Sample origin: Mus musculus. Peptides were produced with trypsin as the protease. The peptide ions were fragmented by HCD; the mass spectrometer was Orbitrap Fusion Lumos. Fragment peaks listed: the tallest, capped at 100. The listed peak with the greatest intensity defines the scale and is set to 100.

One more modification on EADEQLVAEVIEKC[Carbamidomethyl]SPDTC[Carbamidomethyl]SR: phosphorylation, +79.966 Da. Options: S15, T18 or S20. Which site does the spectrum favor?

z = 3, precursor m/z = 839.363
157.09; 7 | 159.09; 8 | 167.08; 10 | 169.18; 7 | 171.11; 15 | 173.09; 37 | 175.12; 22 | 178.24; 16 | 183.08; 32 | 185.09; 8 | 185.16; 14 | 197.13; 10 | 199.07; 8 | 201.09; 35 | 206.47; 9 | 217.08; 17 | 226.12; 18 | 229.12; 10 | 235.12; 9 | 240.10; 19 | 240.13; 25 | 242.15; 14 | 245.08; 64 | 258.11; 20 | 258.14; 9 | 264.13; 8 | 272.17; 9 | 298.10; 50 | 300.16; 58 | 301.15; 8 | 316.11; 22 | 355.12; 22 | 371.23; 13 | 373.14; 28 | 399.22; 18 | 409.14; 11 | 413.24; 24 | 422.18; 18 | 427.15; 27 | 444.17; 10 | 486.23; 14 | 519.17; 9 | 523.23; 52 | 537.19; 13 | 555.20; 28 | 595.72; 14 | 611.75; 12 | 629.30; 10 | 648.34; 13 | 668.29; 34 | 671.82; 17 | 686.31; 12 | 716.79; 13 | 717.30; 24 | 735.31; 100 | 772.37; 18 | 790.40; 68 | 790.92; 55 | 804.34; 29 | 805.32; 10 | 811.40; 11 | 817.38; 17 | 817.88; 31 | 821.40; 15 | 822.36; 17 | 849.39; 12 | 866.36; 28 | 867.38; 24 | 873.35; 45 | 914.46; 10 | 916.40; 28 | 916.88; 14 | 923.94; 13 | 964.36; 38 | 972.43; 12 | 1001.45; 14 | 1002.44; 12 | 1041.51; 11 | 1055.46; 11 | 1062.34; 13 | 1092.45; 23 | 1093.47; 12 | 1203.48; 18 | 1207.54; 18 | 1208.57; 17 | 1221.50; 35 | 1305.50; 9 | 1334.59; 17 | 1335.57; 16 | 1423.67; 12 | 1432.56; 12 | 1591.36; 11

The position is S15, as in EADEQLVAEVIEKC[Carbamidomethyl]S[Phospho]PDTC[Carbamidomethyl]SR. A fit to y4 at 523.23 and y6 at 735.31 is obtained with S15 and not with T18. The site that agrees with y3 at 422.18, y4 at 523.23 and y6 at 735.31 is S15 and not S20.

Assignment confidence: 0.99
What each peak is:
ion	m/z
y1	175.12
y3	422.18
y4	523.23
y6	735.31
y8	1062.34
y9^2+	595.72
y11	1432.56
y11^2+	716.79
y14^2+	866.36
y16^2+	972.43
b2	201.09
b3	316.11
b6	686.31
y6-H2O	717.30
y7-H3PO4	804.34
y8-H3PO4	964.36
y9-H3PO4	1092.45
y10-H3PO4	1221.50
y11-H3PO4	1334.59
y14-H3PO4^2+	817.38
b2-H2O	183.08
b3-H2O	298.10
b4-H2O	427.15
b5-H2O	555.20
b6-H2O	668.29
a2	173.09
VAE internal	300.16
DEQ-H2O internal	355.12
DEQ internal	373.14
VAEV internal	399.22
LVAE internal	413.24
ADEQ internal	444.17
y14-H3PO4^2+ M+1	817.88